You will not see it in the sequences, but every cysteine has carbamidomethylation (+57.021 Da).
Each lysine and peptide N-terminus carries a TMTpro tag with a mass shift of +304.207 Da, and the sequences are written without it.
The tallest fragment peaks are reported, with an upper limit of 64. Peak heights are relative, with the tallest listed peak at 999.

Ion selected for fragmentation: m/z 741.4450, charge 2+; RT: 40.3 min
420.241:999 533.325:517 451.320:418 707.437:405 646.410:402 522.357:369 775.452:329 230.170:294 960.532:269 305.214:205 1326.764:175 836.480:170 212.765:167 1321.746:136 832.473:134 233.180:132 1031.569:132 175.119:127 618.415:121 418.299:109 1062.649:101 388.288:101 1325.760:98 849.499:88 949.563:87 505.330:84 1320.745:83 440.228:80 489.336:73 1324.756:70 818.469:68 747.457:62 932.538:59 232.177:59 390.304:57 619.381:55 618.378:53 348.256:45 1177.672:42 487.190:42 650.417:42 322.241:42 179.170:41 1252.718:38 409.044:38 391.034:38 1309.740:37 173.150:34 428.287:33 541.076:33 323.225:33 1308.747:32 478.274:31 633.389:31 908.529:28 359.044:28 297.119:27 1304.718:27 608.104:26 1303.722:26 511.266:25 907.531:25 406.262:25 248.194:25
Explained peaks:
451.320	y1
522.357	y2
650.417	y3
707.437	y4
836.480	y5
949.563	y6
1062.649	y7
420.241	b1
533.325	b2
646.410	b3
775.452	b4
832.473	b5
960.532	b6
1031.569	b7
633.389	y3-NH3
818.469	y5-H2O
932.538	y6-NH3
505.330	a2
618.415	a3
747.457	a4
305.214	whole tag
Best candidate: DLLEGQAK
Conf.: very strong, 99%
Not ruled out: none found
Error: +0.5 ppm; Explained intensity: 64%; Cleavages seen: 7 of 7; Protein's organism: Rattus norvegicus; Residues whose order the peaks leave open: none

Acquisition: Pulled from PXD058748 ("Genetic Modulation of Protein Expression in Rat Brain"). Taxonomy: Rattus norvegicus. Experimental condition: material: whole brain. The peptides result from digestion with trypsin. Fragment spectra were generated by HCD and measured on Orbitrap Fusion.